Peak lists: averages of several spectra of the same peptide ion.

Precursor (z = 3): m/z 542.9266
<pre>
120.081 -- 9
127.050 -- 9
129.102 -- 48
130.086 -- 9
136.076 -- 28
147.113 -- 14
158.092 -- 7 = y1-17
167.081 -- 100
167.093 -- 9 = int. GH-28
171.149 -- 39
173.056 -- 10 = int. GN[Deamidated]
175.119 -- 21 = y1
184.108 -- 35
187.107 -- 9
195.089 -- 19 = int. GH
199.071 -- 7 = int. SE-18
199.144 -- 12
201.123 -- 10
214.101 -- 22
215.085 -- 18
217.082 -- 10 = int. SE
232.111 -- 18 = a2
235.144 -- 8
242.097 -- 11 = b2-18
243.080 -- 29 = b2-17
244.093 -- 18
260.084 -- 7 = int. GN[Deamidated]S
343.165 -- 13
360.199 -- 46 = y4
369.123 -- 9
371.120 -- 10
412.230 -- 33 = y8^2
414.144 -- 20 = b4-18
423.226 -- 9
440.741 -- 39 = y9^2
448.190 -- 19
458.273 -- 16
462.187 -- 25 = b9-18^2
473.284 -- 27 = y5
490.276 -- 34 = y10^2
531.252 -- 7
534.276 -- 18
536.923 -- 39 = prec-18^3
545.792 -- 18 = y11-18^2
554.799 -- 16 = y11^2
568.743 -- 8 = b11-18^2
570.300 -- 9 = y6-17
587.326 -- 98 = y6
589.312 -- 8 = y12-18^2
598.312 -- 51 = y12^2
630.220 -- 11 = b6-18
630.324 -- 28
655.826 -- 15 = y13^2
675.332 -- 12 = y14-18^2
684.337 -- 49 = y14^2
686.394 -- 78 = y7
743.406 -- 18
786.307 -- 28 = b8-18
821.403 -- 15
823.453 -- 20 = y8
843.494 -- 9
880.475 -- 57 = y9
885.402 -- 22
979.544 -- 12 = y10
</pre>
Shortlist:
  QMGN[Deamidated]SEVGHVNLGAGR, probability 0.99
Modified residues: deamidation on N4
Chemical formula: C65H107N23O24S
Intensity explained: 61%
Source protein: 2,3-bisphosphoglycerate-independent phosphoglycerate mutase (gpmI, P37689)
Location: 60-75
Organism: Escherichia coli
Order not shown by the fragments: Q1-M2, G13-G15

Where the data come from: The sample originates from Escherichia coli. Fragmentation used: HCD.